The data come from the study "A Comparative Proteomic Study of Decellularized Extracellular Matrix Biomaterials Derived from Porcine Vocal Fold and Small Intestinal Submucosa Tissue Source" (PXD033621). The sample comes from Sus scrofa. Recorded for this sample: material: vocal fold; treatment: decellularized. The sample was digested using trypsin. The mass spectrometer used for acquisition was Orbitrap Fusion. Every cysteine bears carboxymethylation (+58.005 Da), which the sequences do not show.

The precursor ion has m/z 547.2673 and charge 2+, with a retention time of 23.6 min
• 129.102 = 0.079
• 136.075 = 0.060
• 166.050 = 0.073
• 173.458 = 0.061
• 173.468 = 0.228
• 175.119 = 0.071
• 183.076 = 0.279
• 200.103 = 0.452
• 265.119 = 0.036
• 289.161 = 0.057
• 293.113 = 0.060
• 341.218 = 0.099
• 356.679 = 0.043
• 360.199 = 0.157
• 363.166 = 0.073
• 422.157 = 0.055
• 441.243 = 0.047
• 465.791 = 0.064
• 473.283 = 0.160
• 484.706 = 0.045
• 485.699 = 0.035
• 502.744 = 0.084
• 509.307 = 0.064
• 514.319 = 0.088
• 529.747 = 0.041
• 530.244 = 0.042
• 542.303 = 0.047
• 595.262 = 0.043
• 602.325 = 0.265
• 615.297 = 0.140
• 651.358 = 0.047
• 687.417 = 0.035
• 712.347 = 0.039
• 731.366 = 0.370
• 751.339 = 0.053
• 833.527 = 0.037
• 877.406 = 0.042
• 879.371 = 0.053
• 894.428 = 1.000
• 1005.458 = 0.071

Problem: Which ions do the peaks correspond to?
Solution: 175.119 is y1, 289.161 is y2, 360.199 is y3, 473.283 is y4, 602.325 is y5, 731.366 is y6, 894.428 is y7, 200.103 is b2, 363.166 is b3, 877.406 is y7-NH3, 1005.458 is y8-NH3, 502.744 is y8-H2O²⁺, 183.076 is b2-NH3, 265.119 is int YE-CO, 293.113 is int YE, 422.157 is int YEE, 136.075 is immonium Y

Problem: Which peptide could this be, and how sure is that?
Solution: AQYEEIANR (99%)

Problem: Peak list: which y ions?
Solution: y1, y2, y3, y4, y5, y6 and y7.

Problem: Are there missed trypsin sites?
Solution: Zero missed sites.

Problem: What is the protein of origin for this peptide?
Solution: Keratin, type II cytoskeletal 5 (KRT5, P13647, Homo sapiens), residues 344 to 352; number of other genes with the same peptide: 20.